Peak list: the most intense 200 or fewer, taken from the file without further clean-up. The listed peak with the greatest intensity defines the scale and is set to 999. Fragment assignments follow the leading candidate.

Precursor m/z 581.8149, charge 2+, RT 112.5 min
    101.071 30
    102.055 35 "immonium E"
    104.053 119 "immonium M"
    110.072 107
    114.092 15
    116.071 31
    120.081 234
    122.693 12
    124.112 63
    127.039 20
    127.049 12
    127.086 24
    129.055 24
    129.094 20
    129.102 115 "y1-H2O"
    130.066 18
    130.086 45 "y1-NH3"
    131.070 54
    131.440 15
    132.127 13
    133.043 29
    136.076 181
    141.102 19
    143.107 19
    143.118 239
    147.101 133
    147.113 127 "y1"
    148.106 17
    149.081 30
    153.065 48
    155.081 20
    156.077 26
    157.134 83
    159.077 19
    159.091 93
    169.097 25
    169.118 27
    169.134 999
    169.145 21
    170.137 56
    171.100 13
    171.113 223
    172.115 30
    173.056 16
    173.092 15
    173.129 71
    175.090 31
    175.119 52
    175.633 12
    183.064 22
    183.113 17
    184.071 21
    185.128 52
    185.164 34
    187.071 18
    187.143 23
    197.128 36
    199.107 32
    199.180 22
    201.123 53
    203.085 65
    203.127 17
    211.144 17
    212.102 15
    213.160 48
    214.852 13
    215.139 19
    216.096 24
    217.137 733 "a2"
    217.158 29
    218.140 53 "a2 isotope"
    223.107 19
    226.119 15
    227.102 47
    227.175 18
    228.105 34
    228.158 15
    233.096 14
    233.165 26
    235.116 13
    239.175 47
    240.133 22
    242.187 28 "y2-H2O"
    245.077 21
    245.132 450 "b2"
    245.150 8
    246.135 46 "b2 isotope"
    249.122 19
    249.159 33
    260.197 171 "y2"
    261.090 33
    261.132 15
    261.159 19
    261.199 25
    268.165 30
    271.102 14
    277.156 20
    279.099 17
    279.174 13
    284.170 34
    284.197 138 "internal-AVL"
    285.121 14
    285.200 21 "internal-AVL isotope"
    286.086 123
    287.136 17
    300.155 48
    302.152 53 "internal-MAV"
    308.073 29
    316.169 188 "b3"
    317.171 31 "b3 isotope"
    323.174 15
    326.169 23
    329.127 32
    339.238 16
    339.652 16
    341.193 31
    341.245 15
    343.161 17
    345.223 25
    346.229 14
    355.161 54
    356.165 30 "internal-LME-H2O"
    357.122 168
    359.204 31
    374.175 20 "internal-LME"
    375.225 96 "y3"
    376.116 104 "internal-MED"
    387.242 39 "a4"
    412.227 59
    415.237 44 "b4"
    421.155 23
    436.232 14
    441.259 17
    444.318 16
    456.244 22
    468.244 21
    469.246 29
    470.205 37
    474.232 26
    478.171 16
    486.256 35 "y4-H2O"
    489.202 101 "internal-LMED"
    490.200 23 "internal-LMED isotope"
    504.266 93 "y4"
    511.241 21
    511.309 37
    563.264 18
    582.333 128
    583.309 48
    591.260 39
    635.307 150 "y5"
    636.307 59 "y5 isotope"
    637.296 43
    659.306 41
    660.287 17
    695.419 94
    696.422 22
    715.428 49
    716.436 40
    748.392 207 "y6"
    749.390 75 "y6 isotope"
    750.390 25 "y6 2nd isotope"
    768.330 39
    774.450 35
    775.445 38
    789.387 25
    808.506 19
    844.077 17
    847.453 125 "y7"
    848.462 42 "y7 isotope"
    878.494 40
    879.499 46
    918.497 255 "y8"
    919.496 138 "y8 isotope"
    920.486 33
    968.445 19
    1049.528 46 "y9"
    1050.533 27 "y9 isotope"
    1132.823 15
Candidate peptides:
1. LMAVLMEDLK, near certain, 99%
PTMs: none | Elemental formula: C51H91N11O15S2 | Calculated mass: 1161.6138 Da | Precursor mass error: +1.3 ppm | Protein's organism: Chlamydomonas reinhardtii

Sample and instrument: The sample was taken from Chlamydomonas reinhardtii. Recorded for this sample: strain: 21gr (CC-1690, mt+); genotype: wild type; material: cilia. enzyme=trypsin. MS/MS on Q Exactive HF, fragmentation by HCD.